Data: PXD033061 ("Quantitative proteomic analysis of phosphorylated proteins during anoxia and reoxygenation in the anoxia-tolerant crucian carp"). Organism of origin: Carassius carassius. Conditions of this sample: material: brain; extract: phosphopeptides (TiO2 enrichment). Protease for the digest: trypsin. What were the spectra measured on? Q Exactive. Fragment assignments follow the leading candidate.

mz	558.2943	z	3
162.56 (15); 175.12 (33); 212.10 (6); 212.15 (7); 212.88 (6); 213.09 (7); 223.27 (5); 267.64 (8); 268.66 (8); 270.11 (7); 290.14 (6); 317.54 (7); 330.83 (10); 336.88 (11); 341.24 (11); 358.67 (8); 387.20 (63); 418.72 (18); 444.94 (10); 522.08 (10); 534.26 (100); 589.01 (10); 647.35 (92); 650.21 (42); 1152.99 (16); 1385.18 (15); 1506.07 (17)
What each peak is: 175.12 (y1 +R); 290.14 (y2 +D); 387.20 (y3 +P); 534.26 (y4 +F); 267.64 (y4++); 647.35 (y5 +I); 213.09 (int PD); 270.11 (int PDG)
Interpretation: DKWLTPDGLIFPDR
Conf.: good
Mods: none | Formula: C78H117N19O22 | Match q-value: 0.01 | Protein: type I protein arginine methyltransferase (LOC113045754, A0A6P6JQP7) | Position in protein: 187-200 | Residues the ladder does not order: D1-L9